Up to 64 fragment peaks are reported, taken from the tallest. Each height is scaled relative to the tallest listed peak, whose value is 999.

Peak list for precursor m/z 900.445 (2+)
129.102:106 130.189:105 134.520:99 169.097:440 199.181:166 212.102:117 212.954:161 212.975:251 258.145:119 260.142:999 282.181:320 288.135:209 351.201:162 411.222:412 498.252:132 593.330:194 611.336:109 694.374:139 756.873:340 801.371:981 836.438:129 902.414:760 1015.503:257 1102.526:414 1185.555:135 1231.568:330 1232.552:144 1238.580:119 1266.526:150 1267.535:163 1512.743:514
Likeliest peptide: C(pam)IPALESITPANEDQK (90%)
Modified residues: propionamide on C1; Molecular formula: C76H126N20O28S; Monoisotopic mass: 1798.8771 Da; Backbone bonds with an ion: 6 of 15; Order taken from the database: C1-I2, P3-L5, P10-K16
Ions assigned:
129.102 106 y1-H2O
130.189 105 n/a
134.520 99 n/a
169.097 440 internal PA
199.181 166 n/a
212.102 117 n/a
212.954 161 n/a
212.975 251 n/a
258.145 119 y2-NH3
260.142 999 a2
282.181 320 internal IPA
288.135 209 b2
351.201 162 n/a
411.222 412 internal PALE
498.252 132 internal PALES
593.330 194 n/a
611.336 109 internal PALESI
694.374 139 n/a
756.873 340 y14 2+
801.371 981 y7
836.438 129 n/a
902.414 760 y8
1015.503 257 y9
1102.526 414 y10
1185.555 135 n/a
1231.568 330 y11
1232.552 144 n/a
1238.580 119 n/a
1266.526 150 n/a
1267.535 163 n/a
1512.743 514 y14

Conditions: Source species: Bos taurus. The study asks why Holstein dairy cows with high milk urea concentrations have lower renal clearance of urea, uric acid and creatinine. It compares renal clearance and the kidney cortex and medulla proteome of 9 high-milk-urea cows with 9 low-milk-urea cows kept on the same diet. Sample details: strain: German Holstein; material: kidney cortex and medulla; medium: total mixed ration, 15% crude protein. The protease used was trypsin. Acquisition was done on Q Exactive HF.